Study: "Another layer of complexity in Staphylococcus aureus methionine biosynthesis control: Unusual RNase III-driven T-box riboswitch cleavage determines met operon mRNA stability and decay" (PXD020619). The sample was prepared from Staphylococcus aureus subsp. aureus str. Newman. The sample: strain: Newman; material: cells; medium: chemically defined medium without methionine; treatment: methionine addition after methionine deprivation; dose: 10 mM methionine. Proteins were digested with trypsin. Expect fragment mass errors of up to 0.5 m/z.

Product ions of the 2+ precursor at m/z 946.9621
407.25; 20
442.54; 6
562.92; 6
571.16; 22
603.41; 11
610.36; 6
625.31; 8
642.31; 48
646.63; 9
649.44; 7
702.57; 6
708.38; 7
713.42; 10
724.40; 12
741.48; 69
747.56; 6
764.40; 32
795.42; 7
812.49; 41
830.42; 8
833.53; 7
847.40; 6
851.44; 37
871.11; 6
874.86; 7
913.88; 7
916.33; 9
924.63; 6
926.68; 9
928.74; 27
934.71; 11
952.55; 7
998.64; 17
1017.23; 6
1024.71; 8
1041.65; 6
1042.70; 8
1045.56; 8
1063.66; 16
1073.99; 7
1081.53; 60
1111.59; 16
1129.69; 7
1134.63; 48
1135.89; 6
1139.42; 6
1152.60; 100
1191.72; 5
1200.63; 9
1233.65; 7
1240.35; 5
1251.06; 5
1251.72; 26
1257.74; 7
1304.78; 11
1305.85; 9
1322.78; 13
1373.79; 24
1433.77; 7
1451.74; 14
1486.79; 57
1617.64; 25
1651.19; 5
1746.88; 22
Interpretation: [Carbamidomethyl]-ASLIEAVAETSDELMEK
Est. probability: 75%
Observed mass: 1891.910 Da
Peaks accounted for: 407.25 y3, 642.31 b6, 649.44 y5, 713.42 a7, 724.40 b7-NH3, 741.48 b7, 764.40 y6, 812.49 b8, 830.42 y15-H2O++, 833.53 y7-H2O, 851.44 y7, 952.55 y8, 1024.71 b10-H2O, 1042.70 b10, 1081.53 y9, 1111.59 b11-H2O, 1129.69 b11, 1152.60 y10, 1233.65 y11-H2O, 1251.72 y11, 1322.78 y12, 1373.79 b13, 1433.77 y13-H2O, 1451.74 y13, 1486.79 b14, 1746.88 b16